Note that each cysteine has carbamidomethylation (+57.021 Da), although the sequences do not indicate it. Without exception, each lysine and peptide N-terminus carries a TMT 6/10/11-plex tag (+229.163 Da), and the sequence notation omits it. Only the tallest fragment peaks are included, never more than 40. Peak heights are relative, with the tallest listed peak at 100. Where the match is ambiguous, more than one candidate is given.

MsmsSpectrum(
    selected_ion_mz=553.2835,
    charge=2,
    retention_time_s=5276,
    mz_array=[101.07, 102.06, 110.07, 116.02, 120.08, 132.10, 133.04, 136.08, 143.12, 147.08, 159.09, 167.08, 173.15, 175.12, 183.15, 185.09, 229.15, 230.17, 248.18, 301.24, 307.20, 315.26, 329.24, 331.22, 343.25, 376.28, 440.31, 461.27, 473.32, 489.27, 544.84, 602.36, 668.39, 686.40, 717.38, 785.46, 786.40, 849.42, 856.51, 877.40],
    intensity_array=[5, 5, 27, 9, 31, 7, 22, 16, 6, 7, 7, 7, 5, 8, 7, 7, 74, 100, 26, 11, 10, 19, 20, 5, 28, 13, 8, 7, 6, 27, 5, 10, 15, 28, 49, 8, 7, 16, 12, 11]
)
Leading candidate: VCLDCPL
P(correct): 99%
Error: +1.3 ppm
Cleavages seen: 6 of 6
Taxon: Equus caballus
Measured neutral mass: 1104.552 Da
Stretches of unproven order: none
Marked peaks:
  230.17 intact tag
  229.15 y2
  717.38 b4
  489.27 b2
  133.04 immonium C(cam)
  329.24 b1
  301.24 a1
  602.36 b3
  132.10 y1
  461.27 a2

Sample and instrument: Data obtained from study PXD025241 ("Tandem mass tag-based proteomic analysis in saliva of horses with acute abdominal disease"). The sample originates from Equus caballus. Experimental condition: material: saliva; mixed conditions: acute abdominal disease and healthy horses with pooled internal standard. Proteins were proteolysed with trypsin. The instrument used was Q Exactive Plus.